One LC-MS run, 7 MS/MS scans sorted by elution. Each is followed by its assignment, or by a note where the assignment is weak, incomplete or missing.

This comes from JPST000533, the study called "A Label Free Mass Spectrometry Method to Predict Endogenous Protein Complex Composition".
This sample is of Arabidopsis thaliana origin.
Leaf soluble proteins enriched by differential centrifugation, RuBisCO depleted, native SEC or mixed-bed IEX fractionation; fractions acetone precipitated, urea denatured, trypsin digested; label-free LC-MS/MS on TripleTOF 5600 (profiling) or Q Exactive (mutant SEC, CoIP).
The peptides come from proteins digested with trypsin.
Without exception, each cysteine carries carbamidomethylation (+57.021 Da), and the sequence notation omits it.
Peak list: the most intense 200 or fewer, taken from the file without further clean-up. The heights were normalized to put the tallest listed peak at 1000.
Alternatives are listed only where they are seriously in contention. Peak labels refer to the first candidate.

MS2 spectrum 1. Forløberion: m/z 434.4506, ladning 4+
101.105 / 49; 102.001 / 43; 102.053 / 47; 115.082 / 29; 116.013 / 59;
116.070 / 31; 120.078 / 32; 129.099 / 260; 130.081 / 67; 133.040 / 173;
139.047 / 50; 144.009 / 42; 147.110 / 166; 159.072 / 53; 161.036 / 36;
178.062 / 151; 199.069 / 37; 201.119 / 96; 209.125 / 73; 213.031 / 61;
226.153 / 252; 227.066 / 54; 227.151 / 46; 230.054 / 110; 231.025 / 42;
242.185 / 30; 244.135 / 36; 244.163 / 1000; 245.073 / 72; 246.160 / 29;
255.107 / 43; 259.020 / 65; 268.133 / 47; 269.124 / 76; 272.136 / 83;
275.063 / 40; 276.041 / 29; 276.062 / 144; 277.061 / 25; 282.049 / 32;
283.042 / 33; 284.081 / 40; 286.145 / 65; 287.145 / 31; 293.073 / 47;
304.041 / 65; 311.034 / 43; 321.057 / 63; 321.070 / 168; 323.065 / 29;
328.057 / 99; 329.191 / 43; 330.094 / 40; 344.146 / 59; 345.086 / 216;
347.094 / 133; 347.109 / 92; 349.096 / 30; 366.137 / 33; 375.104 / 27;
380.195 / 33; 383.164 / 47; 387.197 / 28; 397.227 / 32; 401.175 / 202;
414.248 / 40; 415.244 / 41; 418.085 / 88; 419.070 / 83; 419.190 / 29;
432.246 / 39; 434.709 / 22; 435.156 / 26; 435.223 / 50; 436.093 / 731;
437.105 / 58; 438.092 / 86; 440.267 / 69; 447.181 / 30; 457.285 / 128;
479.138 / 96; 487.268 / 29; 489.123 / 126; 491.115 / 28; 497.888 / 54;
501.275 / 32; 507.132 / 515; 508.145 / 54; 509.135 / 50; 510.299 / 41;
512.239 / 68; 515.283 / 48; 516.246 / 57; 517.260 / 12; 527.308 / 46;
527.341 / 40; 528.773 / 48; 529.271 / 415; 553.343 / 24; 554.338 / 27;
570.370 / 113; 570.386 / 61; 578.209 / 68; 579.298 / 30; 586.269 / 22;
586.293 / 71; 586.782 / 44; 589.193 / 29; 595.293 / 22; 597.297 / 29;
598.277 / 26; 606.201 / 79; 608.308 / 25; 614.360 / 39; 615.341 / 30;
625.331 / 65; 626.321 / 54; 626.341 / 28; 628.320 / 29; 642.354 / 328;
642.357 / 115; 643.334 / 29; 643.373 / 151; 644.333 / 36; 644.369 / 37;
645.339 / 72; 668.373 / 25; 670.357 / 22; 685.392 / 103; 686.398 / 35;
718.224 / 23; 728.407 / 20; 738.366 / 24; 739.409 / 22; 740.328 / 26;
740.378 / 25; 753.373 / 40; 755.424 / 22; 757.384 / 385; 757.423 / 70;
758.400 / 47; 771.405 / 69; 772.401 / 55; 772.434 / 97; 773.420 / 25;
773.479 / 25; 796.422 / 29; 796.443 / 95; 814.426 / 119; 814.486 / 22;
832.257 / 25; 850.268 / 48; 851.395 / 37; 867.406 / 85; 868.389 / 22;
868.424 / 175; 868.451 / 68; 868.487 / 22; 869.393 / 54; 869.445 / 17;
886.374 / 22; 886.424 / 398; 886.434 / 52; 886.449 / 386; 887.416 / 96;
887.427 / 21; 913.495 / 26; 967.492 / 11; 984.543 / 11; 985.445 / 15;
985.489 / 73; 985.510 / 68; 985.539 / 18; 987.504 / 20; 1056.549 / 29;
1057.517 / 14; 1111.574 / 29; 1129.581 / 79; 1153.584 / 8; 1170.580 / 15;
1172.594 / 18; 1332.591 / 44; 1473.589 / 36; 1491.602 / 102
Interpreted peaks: {"133.040": "a(1)", "147.110": "y(1)", "226.153": "y(2)-H2O", "244.163": "y(2)", "293.073": "a(2)", "321.070": "b(2)", "344.146": "VED internal", "383.164": "ERD-H2O internal", "401.175": "ERD internal", "414.248": "KER internal", "418.085": "b(3)-H2O", "436.093": "b(3)", "479.138": "a(4)", "489.123": "b(4)-H2O", "497.888": "b(12)+++", "507.132": "b(4)", "515.283": "y(4)", "529.271": "KERD internal", "606.201": "b(5)", "626.321": "y(5)-H2O", "644.333": "y(5)", "772.434": "y(6)", "832.257": "b(7)-H2O", "850.268": "b(7)", "868.487": "y(7)-NH3", "1111.574": "y(9)-H2O", "1129.581": "y(9)", "1473.589": "b(12)-H2O", "1491.602": "b(12)"}
Possible peptides: {"CCDAVEDIKERDPK": "almost certain"}

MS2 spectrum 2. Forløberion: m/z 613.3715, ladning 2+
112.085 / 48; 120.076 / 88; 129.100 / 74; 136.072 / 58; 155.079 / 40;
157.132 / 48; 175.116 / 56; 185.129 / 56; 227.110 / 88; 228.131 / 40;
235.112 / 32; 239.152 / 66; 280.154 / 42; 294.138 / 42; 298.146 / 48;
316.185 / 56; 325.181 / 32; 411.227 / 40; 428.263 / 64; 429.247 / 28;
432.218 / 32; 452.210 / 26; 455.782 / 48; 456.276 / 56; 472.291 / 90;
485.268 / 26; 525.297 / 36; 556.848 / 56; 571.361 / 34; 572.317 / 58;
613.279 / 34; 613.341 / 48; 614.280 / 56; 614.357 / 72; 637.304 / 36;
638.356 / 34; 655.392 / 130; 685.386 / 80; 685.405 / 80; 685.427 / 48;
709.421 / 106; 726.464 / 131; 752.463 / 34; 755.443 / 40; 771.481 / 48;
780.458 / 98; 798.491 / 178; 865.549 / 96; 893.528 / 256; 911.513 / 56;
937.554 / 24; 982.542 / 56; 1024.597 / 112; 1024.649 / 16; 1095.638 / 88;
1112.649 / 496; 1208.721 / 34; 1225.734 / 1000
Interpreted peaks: {"157.132": "a(2)", "185.129": "b(2)", "316.185": "y(3)", "428.263": "b(4)", "455.782": "b(8)++", "472.291": "y(4)", "571.361": "y(5)", "638.356": "b(6)-NH3", "655.392": "b(6)", "685.405": "y(6)", "780.458": "y(7)-H2O", "798.491": "y(7)", "893.528": "b(8)-NH3", "937.554": "y(8)-NH3", "1024.597": "y(9)-NH3", "1095.638": "y(10)-NH3", "1112.649": "y(10)"}
Possible peptides: {"LASRLNVRPSI": "almost certain"}

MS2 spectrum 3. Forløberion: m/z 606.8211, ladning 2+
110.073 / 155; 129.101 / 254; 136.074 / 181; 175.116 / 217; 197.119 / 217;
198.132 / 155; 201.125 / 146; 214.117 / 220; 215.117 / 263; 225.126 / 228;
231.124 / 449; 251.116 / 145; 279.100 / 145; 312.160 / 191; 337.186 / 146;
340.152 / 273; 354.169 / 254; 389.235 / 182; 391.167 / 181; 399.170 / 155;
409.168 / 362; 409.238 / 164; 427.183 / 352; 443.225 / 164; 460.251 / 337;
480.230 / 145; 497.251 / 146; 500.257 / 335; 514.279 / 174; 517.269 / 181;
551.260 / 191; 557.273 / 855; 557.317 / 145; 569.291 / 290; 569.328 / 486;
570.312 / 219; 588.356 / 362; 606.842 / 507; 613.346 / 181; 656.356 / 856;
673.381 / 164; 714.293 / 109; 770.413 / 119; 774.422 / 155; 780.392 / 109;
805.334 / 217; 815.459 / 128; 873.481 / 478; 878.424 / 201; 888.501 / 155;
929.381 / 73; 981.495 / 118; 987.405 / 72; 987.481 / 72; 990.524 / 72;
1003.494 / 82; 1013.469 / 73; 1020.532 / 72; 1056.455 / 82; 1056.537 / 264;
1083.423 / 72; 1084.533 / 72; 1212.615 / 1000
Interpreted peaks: {"175.116": "y(1)", "215.117": "y(2)-NH3", "225.126": "b(2)", "312.160": "a(3)", "337.186": "y(6)++", "340.152": "b(3)", "409.168": "b(4)-H2O", "427.183": "b(4)", "500.257": "y(4)-NH3", "557.273": "y(5)-NH3", "656.356": "y(6)-NH3", "673.381": "y(6)", "873.481": "y(8)", "981.495": "b(9)"}
Possible peptides: {"[Gln->pyro-Glu]-QLDSIVGERGR": "about even"}

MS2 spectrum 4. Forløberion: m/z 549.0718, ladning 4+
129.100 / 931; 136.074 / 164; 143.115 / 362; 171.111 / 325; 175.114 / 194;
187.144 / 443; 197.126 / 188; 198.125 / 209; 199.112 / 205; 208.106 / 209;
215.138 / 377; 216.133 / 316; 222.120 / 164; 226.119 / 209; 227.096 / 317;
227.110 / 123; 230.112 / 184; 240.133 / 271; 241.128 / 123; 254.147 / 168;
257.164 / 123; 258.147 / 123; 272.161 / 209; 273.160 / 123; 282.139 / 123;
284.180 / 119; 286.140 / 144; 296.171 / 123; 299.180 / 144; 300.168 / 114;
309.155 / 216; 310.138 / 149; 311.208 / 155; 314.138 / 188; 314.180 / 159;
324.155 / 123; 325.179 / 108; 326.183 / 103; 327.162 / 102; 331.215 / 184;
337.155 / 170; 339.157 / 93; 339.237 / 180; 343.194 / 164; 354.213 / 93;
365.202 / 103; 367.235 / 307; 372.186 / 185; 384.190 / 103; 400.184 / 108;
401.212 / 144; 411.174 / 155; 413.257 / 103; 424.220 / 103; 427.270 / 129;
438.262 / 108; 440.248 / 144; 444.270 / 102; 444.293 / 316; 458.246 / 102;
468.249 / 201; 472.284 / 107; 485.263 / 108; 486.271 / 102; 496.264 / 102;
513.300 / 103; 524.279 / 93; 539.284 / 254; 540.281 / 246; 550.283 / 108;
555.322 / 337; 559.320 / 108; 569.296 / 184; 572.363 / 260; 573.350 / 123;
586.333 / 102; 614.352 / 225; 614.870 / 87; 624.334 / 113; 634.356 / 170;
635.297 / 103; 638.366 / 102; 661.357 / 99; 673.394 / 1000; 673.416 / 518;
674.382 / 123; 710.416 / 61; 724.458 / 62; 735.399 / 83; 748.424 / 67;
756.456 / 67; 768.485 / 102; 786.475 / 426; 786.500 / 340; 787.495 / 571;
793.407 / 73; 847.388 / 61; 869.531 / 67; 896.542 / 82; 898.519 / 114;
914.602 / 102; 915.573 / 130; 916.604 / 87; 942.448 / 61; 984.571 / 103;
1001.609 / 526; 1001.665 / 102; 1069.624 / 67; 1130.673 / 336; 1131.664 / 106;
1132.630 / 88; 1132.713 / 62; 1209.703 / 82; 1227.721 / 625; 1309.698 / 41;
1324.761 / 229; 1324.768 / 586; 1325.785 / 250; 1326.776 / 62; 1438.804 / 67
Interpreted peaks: {"171.111": "b(2)", "257.164": "y(2)-NH3", "272.161": "GIT internal", "309.155": "NPP internal", "314.180": "y(3)-NH3", "324.155": "PPE internal", "331.215": "y(3)", "367.235": "b(4)-H2O", "372.186": "EKN internal", "427.270": "y(4)-NH3", "444.293": "y(4)", "539.284": "PPESK internal", "555.322": "y(5)-NH3", "614.352": "y(11)++", "673.394": "y(6)", "768.485": "y(7)-H2O", "786.475": "y(7)", "984.571": "y(9)-NH3", "1001.609": "y(9)", "1130.673": "y(10)", "1209.703": "y(11)-H2O", "1227.721": "y(11)", "1324.761": "y(12)", "1438.804": "y(13)"}
Possible peptides: {"LGITIEKNPPESKLTQLGVR": "highly likely"}

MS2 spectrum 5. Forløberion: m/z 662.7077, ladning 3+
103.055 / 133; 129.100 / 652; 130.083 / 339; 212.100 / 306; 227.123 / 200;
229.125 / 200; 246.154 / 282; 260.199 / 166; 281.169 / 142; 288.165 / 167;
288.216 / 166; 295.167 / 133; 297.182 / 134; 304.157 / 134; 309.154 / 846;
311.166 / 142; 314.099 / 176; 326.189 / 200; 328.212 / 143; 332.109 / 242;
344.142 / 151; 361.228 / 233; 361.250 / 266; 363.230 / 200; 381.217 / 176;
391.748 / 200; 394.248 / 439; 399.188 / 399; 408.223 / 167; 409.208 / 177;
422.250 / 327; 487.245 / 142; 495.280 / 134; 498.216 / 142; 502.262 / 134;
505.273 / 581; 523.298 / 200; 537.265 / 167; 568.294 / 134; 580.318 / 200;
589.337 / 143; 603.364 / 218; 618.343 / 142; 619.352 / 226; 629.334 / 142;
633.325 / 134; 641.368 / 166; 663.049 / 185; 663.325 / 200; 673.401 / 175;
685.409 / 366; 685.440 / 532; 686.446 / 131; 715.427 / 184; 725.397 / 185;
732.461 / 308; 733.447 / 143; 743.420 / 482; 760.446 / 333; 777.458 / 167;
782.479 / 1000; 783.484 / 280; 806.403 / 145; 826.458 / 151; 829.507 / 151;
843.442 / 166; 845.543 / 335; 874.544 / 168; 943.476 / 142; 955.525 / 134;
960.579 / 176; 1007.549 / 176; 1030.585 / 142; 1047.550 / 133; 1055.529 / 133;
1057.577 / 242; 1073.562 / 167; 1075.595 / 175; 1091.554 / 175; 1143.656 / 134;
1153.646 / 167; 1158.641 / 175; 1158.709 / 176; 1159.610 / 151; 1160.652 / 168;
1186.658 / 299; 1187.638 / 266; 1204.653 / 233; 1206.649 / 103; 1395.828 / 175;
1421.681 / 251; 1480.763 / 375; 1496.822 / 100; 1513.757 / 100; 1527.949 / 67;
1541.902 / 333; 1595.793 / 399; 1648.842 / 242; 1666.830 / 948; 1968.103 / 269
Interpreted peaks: {"260.199": "y(2)", "314.099": "b(3)-H2O", "332.109": "b(3)", "361.250": "y(3)", "391.748": "y(7)++", "487.245": "b(8)-NH3++", "537.265": "b(9)-H2O++", "685.440": "y(6)", "686.446": "y(6) 13C", "782.479": "y(7)", "783.484": "y(7) 13C", "843.442": "b(7)", "1073.562": "b(9)-H2O", "1091.554": "b(9)", "1143.656": "y(10)", "1204.653": "b(10)", "1395.828": "y(12)-H2O", "1541.902": "y(13)"}
Possible peptides: {"ESDIKNRFTLPPNLTLK": "highly likely"}

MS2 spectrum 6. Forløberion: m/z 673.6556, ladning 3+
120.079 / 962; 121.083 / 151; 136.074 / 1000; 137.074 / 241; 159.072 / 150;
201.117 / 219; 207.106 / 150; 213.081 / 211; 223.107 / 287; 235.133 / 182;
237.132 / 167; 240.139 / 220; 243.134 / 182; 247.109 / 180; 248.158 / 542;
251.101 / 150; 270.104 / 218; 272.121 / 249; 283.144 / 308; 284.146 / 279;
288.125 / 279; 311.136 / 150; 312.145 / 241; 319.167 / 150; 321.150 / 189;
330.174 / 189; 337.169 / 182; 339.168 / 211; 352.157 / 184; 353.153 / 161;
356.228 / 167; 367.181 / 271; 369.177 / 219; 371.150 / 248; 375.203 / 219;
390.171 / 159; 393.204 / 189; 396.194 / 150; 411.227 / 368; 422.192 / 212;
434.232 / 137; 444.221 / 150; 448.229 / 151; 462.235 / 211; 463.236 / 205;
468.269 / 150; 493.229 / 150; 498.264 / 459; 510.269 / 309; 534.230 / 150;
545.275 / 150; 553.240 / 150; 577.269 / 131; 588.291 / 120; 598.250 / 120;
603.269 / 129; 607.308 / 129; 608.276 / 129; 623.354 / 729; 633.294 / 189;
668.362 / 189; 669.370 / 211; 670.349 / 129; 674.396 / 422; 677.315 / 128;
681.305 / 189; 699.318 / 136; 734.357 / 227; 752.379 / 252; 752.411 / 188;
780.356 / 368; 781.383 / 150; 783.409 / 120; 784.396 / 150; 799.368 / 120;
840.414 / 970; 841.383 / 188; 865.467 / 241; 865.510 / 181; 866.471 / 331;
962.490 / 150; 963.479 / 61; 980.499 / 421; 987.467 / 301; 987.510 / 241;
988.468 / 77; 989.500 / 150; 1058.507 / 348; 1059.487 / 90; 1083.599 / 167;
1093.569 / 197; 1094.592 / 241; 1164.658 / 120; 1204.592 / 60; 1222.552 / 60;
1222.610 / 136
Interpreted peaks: {"120.079": "immonium F", "121.083": "immonium F 13C", "136.074": "immonium Y", "248.158": "y(2)", "283.144": "a(2)", "311.136": "b(2)", "411.227": "y(3)", "493.229": "ETVY internal", "498.264": "y(4)", "598.250": "b(5)", "668.362": "y(6)", "780.356": "b(7)-H2O", "840.414": "y(8)", "987.467": "y(9)", "988.468": "y(9) 13C", "1058.507": "y(10)"}
Possible peptides: {"FYTGETVYAFGDGLSYTK": "almost certain"}

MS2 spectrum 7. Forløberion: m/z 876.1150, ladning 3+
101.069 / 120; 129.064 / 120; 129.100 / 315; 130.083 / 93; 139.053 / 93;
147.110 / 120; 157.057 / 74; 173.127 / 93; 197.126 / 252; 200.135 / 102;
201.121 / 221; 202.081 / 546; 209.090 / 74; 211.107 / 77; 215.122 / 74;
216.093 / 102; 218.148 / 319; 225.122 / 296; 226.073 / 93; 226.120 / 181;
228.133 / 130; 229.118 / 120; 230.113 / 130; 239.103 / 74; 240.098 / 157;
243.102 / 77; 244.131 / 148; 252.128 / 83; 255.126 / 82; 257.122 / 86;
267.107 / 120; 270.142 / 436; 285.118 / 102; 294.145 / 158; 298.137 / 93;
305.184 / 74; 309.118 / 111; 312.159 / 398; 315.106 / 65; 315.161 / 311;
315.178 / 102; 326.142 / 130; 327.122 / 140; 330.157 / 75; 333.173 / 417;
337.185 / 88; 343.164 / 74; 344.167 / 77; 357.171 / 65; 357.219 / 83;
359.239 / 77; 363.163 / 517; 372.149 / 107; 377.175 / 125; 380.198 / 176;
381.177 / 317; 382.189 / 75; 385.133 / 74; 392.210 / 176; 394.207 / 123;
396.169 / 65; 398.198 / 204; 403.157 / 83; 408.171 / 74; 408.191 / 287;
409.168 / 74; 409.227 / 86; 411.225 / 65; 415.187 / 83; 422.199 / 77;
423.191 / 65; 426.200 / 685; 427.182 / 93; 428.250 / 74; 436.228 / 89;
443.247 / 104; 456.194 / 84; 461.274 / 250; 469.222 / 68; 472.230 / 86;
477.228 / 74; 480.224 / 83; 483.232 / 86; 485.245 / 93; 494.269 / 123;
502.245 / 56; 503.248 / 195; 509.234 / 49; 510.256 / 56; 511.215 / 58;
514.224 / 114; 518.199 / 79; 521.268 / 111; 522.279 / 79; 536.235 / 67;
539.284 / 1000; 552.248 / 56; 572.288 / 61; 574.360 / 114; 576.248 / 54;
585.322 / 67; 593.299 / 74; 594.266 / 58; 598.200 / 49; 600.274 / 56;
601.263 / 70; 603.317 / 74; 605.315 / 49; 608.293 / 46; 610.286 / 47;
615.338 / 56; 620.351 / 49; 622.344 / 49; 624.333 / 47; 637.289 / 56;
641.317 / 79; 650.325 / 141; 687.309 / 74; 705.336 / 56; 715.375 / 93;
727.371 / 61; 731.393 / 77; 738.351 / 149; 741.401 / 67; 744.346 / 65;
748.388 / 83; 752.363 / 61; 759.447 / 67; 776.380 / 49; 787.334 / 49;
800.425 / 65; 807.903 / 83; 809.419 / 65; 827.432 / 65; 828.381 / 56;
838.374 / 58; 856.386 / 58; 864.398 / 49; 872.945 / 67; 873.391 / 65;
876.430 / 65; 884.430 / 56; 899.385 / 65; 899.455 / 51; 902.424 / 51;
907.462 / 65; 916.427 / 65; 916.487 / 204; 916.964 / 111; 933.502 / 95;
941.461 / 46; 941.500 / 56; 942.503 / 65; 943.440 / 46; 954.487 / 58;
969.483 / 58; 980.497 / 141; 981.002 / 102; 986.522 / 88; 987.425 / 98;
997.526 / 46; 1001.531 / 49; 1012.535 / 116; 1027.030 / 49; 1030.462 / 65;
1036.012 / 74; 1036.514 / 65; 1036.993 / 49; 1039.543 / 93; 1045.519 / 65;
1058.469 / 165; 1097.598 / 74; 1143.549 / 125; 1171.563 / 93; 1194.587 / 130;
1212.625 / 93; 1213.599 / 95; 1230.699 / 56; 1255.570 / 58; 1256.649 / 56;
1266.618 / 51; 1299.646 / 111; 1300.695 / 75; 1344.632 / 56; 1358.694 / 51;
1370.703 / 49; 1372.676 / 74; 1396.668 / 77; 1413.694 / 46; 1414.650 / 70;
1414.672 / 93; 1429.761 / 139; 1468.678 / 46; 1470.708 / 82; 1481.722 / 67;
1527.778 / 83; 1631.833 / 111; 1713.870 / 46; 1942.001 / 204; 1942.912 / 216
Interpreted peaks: {"147.110": "y(1)", "197.126": "a(2)", "201.121": "y(2)-NH3", "218.148": "y(2)", "225.122": "b(2)", "294.145": "b(3)-H2O", "312.159": "b(3)", "315.161": "y(3)-H2O", "333.173": "y(3)", "408.191": "b(4)-H2O", "409.168": "b(4)-NH3", "426.200": "b(4)", "428.250": "ISNL internal", "436.228": "y(8)-NH3++", "461.274": "y(4)", "485.245": "AEQR internal", "521.268": "b(5)-H2O", "539.284": "b(5)", "574.360": "y(5)", "615.338": "y(11)++", "650.325": "b(6)-NH3", "715.375": "y(13)++", "759.447": "y(7)", "807.903": "y(15)-NH3++", "872.945": "y(16)++", "907.462": "y(17)-H2O++", "980.497": "y(18)++", "981.002": "y(18)++ 13C", "1036.012": "y(19)-NH3++", "1036.514": "y(19)-NH3++ 13C", "1212.625": "y(11)-NH3", "1358.694": "y(12)", "1429.761": "y(13)", "1631.833": "y(15)", "1942.001": "y(18)-H2O", "1942.912": "y(18)-NH3"}
Possible peptides: {"[Gln->pyro-Glu]-QISNLQQSISDAEQRGENALKDAK": "highly likely"}